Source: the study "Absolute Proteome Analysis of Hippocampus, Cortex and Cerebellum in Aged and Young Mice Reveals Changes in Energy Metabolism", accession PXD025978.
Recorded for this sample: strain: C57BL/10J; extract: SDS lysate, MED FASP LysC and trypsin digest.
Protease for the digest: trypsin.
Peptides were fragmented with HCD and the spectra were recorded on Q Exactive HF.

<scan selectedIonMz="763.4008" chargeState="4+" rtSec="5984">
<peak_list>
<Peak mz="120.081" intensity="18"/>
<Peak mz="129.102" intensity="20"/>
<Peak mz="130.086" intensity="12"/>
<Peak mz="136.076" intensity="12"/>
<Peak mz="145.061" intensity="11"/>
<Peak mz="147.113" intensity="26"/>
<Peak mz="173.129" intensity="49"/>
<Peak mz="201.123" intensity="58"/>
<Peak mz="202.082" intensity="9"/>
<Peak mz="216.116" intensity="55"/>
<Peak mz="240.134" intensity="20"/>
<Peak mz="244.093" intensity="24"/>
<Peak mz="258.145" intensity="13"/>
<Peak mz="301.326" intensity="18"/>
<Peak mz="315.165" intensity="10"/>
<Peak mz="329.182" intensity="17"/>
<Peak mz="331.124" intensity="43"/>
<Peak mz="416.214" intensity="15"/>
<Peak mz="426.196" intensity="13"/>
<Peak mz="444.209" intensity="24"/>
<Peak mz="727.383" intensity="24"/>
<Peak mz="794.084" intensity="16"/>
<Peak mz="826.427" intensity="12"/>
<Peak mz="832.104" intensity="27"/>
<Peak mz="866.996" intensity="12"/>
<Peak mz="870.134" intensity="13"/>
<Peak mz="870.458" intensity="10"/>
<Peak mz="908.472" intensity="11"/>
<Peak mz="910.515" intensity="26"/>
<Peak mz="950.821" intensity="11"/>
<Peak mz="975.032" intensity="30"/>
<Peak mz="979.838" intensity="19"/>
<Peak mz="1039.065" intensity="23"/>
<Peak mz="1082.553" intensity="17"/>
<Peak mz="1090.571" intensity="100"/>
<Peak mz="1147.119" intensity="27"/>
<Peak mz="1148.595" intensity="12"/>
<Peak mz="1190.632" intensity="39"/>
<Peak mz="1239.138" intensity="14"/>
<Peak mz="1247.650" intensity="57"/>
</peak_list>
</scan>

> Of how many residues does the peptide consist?
Its length is 28 residues.

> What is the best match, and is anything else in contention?
1. ISGADINSICQESGMLAVRENRYIVLAK | 99%

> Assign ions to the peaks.
147.113 [y1], 866.996 [y15^2], 910.515 [y16^2], 975.032 [y17^2], 1039.065 [y18^2], 1090.571 [y19^2], 727.383 [y19^3], 1147.119 [y20^2], 1190.632 [y21^2], 794.084 [y21^3], 1247.650 [y22^2], 832.104 [y22^3], 950.821 [y26^3], 979.838 [y27^3], 201.123 [b2], 258.145 [b3], 329.182 [b4], 444.209 [b5], 129.102 [y1-H2O], 130.086 [y1-NH3], 1239.138 [y22-NH3^2], 240.134 [b3-H2O], 426.196 [b5-H2O], 173.129 [a2], 416.214 [a5], 145.061 [internal SG], 202.082 [internal NS], 244.093 [internal EN], 315.165 [internal INS], 331.124 [internal SGAD], 136.076 [imm(Y)]